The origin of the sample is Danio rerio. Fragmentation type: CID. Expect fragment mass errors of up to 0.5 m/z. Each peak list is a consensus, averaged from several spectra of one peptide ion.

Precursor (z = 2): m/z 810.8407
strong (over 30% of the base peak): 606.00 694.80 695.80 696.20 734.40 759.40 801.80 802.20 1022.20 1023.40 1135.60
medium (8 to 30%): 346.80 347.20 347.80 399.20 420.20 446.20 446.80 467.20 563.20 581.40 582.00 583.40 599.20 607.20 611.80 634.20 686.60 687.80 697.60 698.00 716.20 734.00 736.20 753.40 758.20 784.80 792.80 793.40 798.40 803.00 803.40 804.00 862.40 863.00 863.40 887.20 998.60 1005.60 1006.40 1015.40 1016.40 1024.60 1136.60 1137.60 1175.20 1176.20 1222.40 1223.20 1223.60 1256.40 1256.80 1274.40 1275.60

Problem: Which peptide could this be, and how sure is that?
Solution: DDPASLC[Carbamidomethyl]QQC[Carbamidomethyl]VGDR (prob. 0.99)

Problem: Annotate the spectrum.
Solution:
mz,ion
347.20,y3
399.20,b4
446.20,y4
599.20,b6
606.00,y5
611.80,y10^2+
696.20,y12^2+
716.20,y6-H2O
734.40,y6
753.40,y13^2+
759.40,b7
802.20,precursor-H2O^2+
862.40,y7
887.20,b8
1015.40,b9
1016.40,b9 isotope
1022.20,y8
1135.60,y9
1136.60,y9 isotope
1222.40,y10
1256.40,b11-H2O
1274.40,b11
1275.60,b11 isotope

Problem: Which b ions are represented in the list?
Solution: b4, b6, b7, b8, b9 and b11.

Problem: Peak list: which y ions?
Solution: y3, y4, y5, y6, y7, y8, y9, y10, y12 and y13.

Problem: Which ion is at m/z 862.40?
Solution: Ion y7 is the peak at m/z 862.40: the last 7 residues (QQCVGDR), charge 1+.